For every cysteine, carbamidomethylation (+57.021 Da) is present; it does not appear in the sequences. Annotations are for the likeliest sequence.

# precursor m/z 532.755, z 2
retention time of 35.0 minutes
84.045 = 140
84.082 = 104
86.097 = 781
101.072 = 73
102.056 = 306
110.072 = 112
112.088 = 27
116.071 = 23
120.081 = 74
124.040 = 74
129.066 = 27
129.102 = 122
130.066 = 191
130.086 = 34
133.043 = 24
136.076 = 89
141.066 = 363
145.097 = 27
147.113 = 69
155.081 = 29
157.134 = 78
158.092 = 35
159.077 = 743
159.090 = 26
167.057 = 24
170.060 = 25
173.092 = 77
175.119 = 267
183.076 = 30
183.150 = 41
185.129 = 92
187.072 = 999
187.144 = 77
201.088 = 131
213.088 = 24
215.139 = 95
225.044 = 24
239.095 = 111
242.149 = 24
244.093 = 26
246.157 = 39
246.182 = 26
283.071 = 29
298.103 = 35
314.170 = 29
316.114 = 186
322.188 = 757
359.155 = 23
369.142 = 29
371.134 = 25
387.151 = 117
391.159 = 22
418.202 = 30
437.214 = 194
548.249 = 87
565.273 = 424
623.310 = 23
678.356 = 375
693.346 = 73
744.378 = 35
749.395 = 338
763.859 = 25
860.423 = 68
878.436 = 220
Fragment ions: 187.07 = b2 | 86.10 = immonium L/I | 322.19 = y2 | 159.08 = a2 | 565.27 = y4 | 678.36 = y5 | 749.40 = y6 | 102.06 = immonium E | 175.12 = y1 | 878.44 = y7 | 437.21 = y3 | 316.11 = b3 | 84.05 = immonium E-H2O | 201.09 = int. EA | 387.15 = b4 | 185.13 = int. AI | 548.25 = y4-NH3 | 157.13 = int. AI-CO | 173.09 = int. EA-CO | 120.08 = immonium F | 101.07 = immonium Q | 860.42 = y7-H2O | 298.10 = b3-H2O | 158.09 = y1-NH3 | 183.08 = int. EA-H2O | 369.14 = b4-H2O | 314.17 = int. EAI | 112.09 = immonium R-NH3 | 244.09 = int. QD | 242.15 = int. IQ | 359.16 = a4 | 391.16 = int. QDF
Top candidate: GEEAIQDFR - very high
Chemical formula: C45H69N13O17
Theoretical neutral mass: 1063.4934 Da
Intensity explained: 77%
Backbone bonds with an ion: 7 of 8
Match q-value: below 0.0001
Order not shown by the fragments: G1-E2

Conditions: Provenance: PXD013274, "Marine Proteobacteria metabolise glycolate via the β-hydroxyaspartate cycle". Derived from Paracoccus denitrificans PD1222. Sample conditions: strain: PD1222; material: cells; time: mid-exponential phase; extract: SDS lysate, tryptic peptides (SP3). The proteins were cleaved with trypsin. Note that the instrument was Q Exactive.